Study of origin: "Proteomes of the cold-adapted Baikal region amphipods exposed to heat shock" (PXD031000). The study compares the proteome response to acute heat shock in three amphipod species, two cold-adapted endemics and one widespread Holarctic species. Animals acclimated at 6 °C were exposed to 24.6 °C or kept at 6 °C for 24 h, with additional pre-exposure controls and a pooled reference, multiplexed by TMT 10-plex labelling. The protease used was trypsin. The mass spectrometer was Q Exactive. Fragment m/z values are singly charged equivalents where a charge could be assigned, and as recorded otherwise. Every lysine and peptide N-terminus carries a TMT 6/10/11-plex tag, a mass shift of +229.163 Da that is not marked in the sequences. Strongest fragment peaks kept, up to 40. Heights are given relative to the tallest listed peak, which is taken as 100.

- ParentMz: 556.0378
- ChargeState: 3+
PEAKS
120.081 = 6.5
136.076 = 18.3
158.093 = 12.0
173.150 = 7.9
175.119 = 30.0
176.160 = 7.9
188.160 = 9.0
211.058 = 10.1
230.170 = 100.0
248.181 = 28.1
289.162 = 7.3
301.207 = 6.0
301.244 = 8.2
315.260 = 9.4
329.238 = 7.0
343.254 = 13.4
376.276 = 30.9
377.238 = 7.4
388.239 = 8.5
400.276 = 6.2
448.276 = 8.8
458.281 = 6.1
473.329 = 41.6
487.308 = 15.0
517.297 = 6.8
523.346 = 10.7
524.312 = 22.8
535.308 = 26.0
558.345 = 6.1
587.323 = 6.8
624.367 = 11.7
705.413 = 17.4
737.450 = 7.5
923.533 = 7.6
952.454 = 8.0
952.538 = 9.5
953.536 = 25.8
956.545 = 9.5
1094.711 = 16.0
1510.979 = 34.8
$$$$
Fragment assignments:
230.170: cleaved tag
301.207: b1
376.276: y1
388.239: b2
473.329: y2
487.308: b3
624.367: b4
737.450: b5
1094.711: b6
Sequence: ASVHIKVPK
Assignment confidence: almost certain, 99%
Molecular formula: C69[13C]12H139N16[15N]3O17
Monoisotopic mass: 1665.0910 Da
Error: +0.3 ppm
Share of listed intensity explained: 37%
Cleavages seen: 8 of 8
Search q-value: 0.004
Order not shown by the fragments: none